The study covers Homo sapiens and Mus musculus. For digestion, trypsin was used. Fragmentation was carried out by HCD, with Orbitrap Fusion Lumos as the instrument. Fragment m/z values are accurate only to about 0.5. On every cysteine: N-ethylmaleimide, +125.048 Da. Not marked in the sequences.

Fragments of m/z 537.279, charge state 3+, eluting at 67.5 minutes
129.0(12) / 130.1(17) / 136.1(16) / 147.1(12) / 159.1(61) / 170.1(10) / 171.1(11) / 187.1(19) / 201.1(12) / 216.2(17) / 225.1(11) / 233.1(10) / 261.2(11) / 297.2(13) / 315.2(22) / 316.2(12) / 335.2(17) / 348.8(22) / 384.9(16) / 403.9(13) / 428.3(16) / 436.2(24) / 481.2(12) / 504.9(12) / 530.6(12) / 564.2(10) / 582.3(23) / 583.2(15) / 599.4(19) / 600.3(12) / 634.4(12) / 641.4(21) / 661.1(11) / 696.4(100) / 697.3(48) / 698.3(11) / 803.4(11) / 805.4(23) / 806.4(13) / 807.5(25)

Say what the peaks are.
mz,ion
130.1,y1-NH3
136.1,immonium Y
147.1,y1
159.1,immonium W
216.2,b2
297.2,b3-H2O
315.2,b3
335.2,y3
348.8,y6++
384.9,b7-H2O++
428.3,b4
436.2,y4
582.3,y5-NH3 or b6-H2O
599.4,y5
696.4,y6
697.3,y6 13C
807.5,y7-NH3

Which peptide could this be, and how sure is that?
NTVLATWQPYTTSK - firm, 99%